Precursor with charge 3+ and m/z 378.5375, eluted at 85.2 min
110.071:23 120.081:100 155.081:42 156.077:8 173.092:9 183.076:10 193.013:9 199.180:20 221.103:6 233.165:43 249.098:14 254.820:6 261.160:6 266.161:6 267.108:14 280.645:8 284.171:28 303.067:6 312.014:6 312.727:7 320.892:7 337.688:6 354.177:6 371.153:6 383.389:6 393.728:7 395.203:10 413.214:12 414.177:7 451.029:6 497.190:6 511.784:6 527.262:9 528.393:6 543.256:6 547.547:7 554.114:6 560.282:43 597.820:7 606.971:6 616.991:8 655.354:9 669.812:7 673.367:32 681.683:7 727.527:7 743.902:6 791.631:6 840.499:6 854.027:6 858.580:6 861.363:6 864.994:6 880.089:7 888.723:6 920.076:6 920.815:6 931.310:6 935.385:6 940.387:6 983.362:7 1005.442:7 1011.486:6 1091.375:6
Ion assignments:
  284.171 y2
  413.214 y3
  560.282 y4
  280.645 y4++
  673.367 y5
  393.728 y6++
  266.161 y2-H2O
  395.203 y3-H2O
  543.256 y4-NH3
  655.354 y5-H2O
  183.076 b2-H2O
  173.092 a2
  233.165 int FI-CO
  249.098 int EH-H2O
  261.160 int FI
  267.108 int EH
  414.177 int FEH
  527.262 int LFEH
  110.071 immonium H
  120.081 immonium F
Proposed peptide: EAFILFEHK [99%]
Mods: none
Measured neutral mass: 1132.591 Da

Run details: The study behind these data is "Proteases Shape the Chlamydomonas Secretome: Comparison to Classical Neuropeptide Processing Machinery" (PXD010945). The sample was prepared from Chlamydomonas reinhardtii. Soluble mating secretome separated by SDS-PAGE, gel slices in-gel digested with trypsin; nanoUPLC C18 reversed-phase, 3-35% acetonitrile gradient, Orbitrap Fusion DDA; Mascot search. Conditions of this sample: material: soluble secretome of mating gametes; extract: SDS-PAGE gel slice, tryptic digest. Digested with trypsin. MS/MS acquired on Orbitrap Fusion.